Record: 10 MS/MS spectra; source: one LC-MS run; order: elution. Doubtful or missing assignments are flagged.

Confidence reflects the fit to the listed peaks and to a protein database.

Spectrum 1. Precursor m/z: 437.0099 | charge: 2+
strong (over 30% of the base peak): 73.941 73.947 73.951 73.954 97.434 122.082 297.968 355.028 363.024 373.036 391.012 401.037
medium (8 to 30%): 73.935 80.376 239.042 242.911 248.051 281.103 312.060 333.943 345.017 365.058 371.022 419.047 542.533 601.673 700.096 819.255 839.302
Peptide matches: no confident match

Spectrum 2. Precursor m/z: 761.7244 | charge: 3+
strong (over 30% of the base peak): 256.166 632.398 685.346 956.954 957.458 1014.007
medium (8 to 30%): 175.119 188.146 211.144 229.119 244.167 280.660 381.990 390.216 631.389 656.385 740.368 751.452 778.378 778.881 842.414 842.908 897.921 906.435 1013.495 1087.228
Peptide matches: not identified

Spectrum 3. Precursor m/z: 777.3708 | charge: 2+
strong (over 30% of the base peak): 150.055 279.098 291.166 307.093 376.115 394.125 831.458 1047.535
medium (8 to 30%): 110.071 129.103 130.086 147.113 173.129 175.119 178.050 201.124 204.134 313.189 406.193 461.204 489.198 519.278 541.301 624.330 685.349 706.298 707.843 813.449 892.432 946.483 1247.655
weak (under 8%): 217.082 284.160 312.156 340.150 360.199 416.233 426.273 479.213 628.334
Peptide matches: not identified

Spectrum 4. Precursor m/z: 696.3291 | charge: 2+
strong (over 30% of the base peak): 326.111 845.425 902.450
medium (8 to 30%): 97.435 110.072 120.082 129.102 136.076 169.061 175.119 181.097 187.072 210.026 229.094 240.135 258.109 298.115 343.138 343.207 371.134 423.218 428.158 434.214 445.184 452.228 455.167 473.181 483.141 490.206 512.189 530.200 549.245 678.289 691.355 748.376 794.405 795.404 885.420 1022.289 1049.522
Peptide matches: not identified

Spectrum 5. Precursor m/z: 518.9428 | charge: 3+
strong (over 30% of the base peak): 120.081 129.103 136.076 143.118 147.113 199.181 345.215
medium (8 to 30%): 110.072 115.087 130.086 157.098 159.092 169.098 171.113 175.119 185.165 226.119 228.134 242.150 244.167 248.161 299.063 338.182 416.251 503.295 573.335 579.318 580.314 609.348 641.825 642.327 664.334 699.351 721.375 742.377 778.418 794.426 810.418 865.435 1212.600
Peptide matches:
#1 VNKPMELYYAPTK as its M+1 isotope (very likely, 90%)
Mods: none
Explained intensity: 44%
Interpreted peaks: y(1)-H2O = 129.10 | y(1)-NH3 = 130.09 | immonium Y = 136.08 | y(1) = 147.11 | y(2) = 248.16 | y(3) = 345.22 | y(4) = 416.25 | y(5) = 579.32 | b(6) = 699.35 | y(6) = 742.38 | b(7)-H2O = 794.43 | y(10) = 1212.60

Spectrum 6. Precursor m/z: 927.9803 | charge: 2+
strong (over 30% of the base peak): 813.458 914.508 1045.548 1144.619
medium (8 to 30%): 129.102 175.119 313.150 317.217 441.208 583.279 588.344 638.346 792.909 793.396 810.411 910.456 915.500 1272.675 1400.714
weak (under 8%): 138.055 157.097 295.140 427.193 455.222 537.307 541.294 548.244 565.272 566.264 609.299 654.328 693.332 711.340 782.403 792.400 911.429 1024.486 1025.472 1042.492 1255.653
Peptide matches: unassigned

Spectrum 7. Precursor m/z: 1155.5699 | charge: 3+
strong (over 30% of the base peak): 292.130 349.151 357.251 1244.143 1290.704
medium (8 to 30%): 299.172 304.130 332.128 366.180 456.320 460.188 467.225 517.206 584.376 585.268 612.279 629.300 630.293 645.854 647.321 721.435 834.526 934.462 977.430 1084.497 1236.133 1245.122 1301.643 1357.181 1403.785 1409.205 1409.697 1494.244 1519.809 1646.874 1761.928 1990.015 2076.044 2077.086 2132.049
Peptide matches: unassigned

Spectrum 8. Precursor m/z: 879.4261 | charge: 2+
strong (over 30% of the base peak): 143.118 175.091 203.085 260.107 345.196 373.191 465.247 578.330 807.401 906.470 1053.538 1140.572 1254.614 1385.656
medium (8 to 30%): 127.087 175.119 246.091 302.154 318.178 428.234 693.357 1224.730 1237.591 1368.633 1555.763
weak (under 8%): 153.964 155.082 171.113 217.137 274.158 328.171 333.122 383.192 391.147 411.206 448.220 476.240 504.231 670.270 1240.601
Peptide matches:
#1 MAAVPELLEQQEEDR (long shot, 35%)
Interpreted peaks: a(2) = 175.09 | y(1) = 175.12 | b(2) = 203.09 | a(4) = 345.20 | b(4) = 373.19 | y(11)-NH3 = 1368.63 | y(11) = 1385.66 | y(13) = 1555.76

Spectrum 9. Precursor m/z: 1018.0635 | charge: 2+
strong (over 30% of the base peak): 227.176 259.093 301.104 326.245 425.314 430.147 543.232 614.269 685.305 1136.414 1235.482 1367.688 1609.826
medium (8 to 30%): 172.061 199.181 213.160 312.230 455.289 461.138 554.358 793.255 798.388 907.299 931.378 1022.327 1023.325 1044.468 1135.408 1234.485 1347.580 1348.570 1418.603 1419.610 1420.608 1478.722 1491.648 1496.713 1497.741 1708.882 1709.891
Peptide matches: unidentified

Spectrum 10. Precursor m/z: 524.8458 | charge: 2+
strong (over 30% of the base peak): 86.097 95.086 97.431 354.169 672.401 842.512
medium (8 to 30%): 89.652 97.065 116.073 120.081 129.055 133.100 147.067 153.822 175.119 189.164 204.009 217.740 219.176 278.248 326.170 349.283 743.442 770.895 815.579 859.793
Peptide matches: none found

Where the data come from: Sample source (organism): Mus musculus. The study asks how L-2-hydroxyglutarate made by the testis-specific lactate dehydrogenase C affects centromeres and heterochromatin during male meiosis. This dataset compares whole-cell proteomes of FACS-sorted leptotene/zygotene cells with pachytene/diplotene/diakinesis germ cells from reporter mouse testes, with five to six replicates per stage. The proteins had been digested by trypsin. For these measurements the instrument was Q Exactive Plus and fragmentation was done by HCD.